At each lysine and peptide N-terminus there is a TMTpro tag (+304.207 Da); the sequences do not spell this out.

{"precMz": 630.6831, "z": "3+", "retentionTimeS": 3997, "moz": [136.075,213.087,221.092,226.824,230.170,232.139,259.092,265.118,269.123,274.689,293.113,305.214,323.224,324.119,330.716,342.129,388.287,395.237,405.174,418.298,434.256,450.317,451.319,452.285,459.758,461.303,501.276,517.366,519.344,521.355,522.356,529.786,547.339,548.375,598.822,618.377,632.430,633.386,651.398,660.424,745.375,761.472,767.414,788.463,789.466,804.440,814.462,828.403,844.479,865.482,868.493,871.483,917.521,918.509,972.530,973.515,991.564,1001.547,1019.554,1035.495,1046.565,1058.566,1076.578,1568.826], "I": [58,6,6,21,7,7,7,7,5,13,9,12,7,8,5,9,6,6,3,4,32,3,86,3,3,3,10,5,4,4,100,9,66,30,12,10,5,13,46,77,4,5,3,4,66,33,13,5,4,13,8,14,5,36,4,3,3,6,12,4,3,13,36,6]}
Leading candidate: ELLEETGYEAK
Confidence in the match: confident
Chemical formula: C72[13C]14H138N14[15N]4O28; Theoretical neutral mass: 1889.0279 Da; Precursor mass error: -0.2 ppm; Matched intensity: 71%; Bond coverage: 10 of 10; Neutral mass: 1889.027 Da; Order not shown by the fragments: none
Identified fragments:
  451.319 y1+
  522.356 y2+
  651.398 y3+
  814.462 y4+
  871.483 y5+
  972.530 y6+
  434.256 b1+
  547.339 b2+
  660.424 b3+
  789.466 b4+
  918.509 b5+
  1019.554 b6+
  1076.578 b7+
  633.386 y3-H2O+
  1001.547 b6-H2O+
  1058.566 b7-H2O+
  519.344 a2+
  632.430 a3+
  761.472 a4+
  991.564 a6+
  221.092 int GY
  259.092 int EE
  265.118 int YE-CO
  293.113 int YE
  136.075 Imm-Y
  305.214 tag ion

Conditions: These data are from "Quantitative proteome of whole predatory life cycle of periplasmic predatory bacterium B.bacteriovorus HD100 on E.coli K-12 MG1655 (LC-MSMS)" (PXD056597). Derived from Bdellovibrio bacteriovorus HD100. Conditions of this sample: strain: HD100 and K-12 MG1655; material: cell pellet; genotype: wild type; medium: Ca/HEPES buffer. Cleaved with trypsin. Instrument = Orbitrap Fusion Lumos.